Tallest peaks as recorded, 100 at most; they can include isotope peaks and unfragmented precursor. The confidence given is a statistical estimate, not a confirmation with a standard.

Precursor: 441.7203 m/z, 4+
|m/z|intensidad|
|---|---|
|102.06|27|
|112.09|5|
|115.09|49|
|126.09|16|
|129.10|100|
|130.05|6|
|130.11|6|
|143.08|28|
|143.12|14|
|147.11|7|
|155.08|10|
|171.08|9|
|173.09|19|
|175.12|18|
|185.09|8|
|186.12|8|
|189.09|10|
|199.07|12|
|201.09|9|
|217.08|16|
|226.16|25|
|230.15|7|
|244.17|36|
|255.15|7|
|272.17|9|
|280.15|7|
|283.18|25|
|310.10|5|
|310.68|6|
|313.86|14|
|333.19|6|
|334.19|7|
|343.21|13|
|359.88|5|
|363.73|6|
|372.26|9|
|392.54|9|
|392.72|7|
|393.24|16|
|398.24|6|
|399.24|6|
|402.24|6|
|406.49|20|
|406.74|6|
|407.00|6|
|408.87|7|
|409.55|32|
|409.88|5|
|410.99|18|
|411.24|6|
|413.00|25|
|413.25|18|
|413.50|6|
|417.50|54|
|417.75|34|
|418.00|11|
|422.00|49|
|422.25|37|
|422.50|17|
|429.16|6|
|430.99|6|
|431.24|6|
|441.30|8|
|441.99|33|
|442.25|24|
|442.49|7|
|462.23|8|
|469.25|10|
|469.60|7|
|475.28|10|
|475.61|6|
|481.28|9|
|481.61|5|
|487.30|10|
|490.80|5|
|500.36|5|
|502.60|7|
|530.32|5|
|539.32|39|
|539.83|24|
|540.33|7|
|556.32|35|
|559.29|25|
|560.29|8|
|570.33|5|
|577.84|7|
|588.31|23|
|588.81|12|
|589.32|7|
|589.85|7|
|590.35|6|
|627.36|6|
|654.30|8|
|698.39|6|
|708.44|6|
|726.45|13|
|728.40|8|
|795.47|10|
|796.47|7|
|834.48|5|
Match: no confident match

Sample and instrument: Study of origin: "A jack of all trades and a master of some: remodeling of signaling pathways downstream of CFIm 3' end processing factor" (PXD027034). Organism(s): Homo sapiens. Recorded for this sample: material: cultured cells (cell line). Instrument: Q Exactive HF. MS2 resolution: low (0.5 m/z tolerance).